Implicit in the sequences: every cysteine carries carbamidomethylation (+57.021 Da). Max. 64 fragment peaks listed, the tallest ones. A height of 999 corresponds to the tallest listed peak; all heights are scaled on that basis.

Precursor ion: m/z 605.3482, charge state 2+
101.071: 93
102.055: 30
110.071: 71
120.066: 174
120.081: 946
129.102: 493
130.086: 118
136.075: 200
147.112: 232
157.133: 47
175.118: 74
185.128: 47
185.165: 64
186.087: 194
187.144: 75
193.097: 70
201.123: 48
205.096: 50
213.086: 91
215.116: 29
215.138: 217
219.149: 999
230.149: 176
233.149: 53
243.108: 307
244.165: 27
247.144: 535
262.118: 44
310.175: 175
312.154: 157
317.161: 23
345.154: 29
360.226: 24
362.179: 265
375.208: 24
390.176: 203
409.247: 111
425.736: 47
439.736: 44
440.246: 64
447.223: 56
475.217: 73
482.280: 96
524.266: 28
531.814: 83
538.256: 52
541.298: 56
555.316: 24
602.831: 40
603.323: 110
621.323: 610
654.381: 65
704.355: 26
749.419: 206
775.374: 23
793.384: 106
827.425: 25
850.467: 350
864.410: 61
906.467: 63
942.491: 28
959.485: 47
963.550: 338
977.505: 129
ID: FVITKPDVYK
How sure: 99%
Mods: none
Formula: C59H92N12O15
Monoisotopic mass: 1208.6805 Da
Share of listed intensity explained: 69%
Neutral mass: 1208.682 Da
Stretches of unproven order: none
Peak identities: {"imm F": 120.08, "y1-H2O": 129.10, "y1-NH3": 130.09, "imm Y": 136.08, "y1": 147.11, "internal IT-CO": 187.14, "internal PD": 213.09, "internal IT": 215.14, "a2": 219.15, "internal TK": 230.15, "b2": 247.14, "y2": 310.18, "internal PDV": 312.15, "b3": 360.23, "y6^2+": 375.21, "y3": 409.25, "y7^2+": 425.74, "internal KPDV": 440.25, "internal PDVY": 475.22, "y8^2+": 482.28, "y4": 524.27, "y9^2+": 531.81, "y5": 621.32, "y6": 749.42, "y7": 850.47, "y8": 963.55}

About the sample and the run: organism=Homo sapiens. Sample conditions: run type: fraction series; strain: MHCC97H; material: cells; health: hepatocellular carcinoma; method: Q Exactive, data-dependent LC-MS/MS. Fragmentation | HCD.